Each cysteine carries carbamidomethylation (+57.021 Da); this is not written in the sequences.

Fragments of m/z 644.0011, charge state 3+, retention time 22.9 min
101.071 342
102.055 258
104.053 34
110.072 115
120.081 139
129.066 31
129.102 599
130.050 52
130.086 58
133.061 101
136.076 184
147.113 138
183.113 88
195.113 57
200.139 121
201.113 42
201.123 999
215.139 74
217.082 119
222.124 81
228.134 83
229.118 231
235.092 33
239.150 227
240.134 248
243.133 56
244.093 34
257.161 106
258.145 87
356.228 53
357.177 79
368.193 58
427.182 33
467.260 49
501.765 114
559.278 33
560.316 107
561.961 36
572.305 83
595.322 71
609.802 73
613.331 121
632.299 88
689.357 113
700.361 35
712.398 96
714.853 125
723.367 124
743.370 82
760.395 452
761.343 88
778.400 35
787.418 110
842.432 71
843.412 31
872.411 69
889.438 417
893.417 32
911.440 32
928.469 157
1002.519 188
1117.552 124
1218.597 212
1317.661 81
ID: DLQKQVTDLEAEREQK
Confidence in the match: 99%
Alternatives: none
Modified residues: none
Molecular formula: C80H136N24O31
Theoretical neutral mass: 1928.9803 Da
Precursor mass error: +0.6 ppm
Cleavages seen: 12 of 15
Protein's organism: Homo sapiens
Precursor neutral mass: 1928.981 Da
Marked peaks: {"101.071": "imm Q", "102.055": "imm E", "129.102": "y1-H2O+", "130.086": "y1-NH3+", "147.113": "y1+", "200.139": "internal-QV-CO", "201.123": "a2+", "215.139": "internal-LE-CO", "217.082": "internal-TD", "228.134": "internal-QV", "229.118": "b2+", "243.133": "internal-LE", "257.161": "y2-H2O+", "258.145": "y2-NH3+", "356.228": "internal-KQV", "357.177": "b3+", "467.260": "b4-H2O+", "501.765": "y8++", "559.278": "y9++", "560.316": "y4+", "595.322": "b5-H2O+", "609.802": "y10++", "613.331": "b5+", "689.357": "y5+", "712.398": "b6+", "714.853": "y12-NH3++", "723.367": "y12++", "743.370": "y6-NH3+", "760.395": "y6+", "787.418": "y13++", "842.432": "y14-H2O++", "872.411": "y7-NH3+", "889.438": "y7+", "911.440": "b8-NH3+", "928.469": "b8+", "1002.519": "y8+", "1117.552": "y9+", "1218.597": "y10+", "1317.661": "y11+"}

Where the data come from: The sample under study is from Homo sapiens. HLA-DQ was affinity purified with anti-DQ antibody SPV-L3, and peptides were acid eluted and desalted on C18 tips. Analysis used nano-LC on a PepMap C18 15 cm column with a 45 min gradient, Q Exactive data-dependent MS/MS, and MaxQuant label-free quantification. Recorded for this sample: strain: EBV-transformed B-lymphoblastoid cell line; material: cells; medium: RPMI with 10% fetal calf serum; extract: HLA-DQ bound peptides, anti-DQ affinity purification and acid elution; method: nano-LC C18, Q Exactive data-dependent acquisition, positive mode. Fragmentation technique: HCD.